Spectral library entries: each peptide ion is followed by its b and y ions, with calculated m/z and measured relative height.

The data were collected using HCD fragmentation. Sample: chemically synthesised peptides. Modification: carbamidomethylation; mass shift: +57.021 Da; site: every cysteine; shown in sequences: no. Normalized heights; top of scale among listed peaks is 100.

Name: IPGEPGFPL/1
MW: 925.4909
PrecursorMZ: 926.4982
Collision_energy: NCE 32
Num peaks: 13
211.144 6 b2
229.155 100 y2
268.166 3 b3
376.223 14 y3
397.208 27 b4
433.245 1 y4
494.261 1 b5
530.297 58 y5
551.282 7 b6
659.340 1 y6
698.351 27 b7
795.404 3 b8
813.414 13 y8

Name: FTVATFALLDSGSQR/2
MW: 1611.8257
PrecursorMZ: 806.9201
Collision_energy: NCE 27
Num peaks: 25
175.119 6 y1
249.123 23 b2
303.178 4 y2
348.192 14 b3
390.210 7 y3
419.229 16 b4
447.231 17 y4
520.277 9 b5
534.263 45 y5
633.328 1 y12^2+
649.290 77 y6
667.345 6 b6
682.862 2 y13^2+
738.382 6 b7
762.374 89 y7
851.466 6 b8
875.458 79 y8
946.495 100 y9
964.550 2 b9
1079.577 1 b10
1093.564 82 y10
1194.611 78 y11
1265.648 52 y12
1364.717 17 y13
1465.765 1 y14

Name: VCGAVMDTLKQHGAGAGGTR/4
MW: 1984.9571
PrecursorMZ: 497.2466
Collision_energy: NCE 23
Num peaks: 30
260.106 16 b2
317.128 1 b3
323.667 1 y8^2+
388.165 3 b4
390.210 3 y4
392.196 1 y9^2+
418.562 3 y13^3+
447.553 1 b12^3+
461.247 2 y5
466.560 2 b13^3+
487.233 2 b5
490.239 3 b14^3+
500.584 4 y15^3+
518.268 7 y6
520.273 3 y11^2+
533.607 9 y16^3+
557.286 4 y17^3+
576.293 100 y18^3+
589.305 3 y7
602.297 1 b11^2+
627.339 4 y13^2+
629.637 56 y19^3+
646.327 4 y8
670.826 1 b12^2+
684.853 8 y14^2+
733.301 1 b7
750.373 12 y15^2+
783.386 1 y9
799.907 3 y16^2+
835.426 1 y17^2+

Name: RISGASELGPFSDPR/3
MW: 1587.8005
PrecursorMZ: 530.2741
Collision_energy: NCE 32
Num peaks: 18
175.119 10 y1
272.172 92 y2
286.661 1 b6^2+
351.182 5 b7^2+
359.680 32 y6^2+
387.199 4 y3
388.190 9 y7^2+
414.246 2 b4
474.231 23 y4
485.283 12 b5
572.315 13 b6
621.299 30 y5
701.358 100 b7
718.352 40 y6
775.373 39 y7
814.442 18 b8
871.463 37 b9
888.457 5 y8

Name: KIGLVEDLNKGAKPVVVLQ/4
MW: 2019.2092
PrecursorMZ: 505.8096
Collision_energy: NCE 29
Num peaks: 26
147.076 100 y1
242.186 6 b2
260.160 21 y2
378.219 2 b7^2+
412.292 7 b4
434.761 2 b8^2+
491.782 2 b9^2+
511.360 9 b5
521.647 9 b15^3+
554.670 42 b16^3+
555.830 4 b10^2+
584.340 2 b11^2+
587.693 61 b17^3+
619.859 25 b12^2+
625.387 16 b18^3+
640.403 5 b6
683.906 17 b13^2+
732.433 2 b14^2+
755.430 18 b7
755.435 18 y14^2+
781.967 17 b15^2+
831.501 32 b16^2+
868.514 7 b8
881.035 40 b17^2+
982.557 6 b9
1238.710 2 b12

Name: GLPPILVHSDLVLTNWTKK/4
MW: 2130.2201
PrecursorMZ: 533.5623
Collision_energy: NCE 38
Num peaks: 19
147.113 32 y1
171.113 61 b2
268.166 9 b3
275.208 30 y2
376.255 37 y3
389.216 15 y6^2+
445.758 24 y7^2+
495.293 6 y8^2+
562.335 32 y4
676.378 79 y5
721.394 32 y12^2+
770.928 9 y13^2+
777.425 100 y6
890.509 90 y7
989.578 24 y8
1102.662 12 y9
1217.689 6 y10
1304.721 11 y11
1441.780 9 y12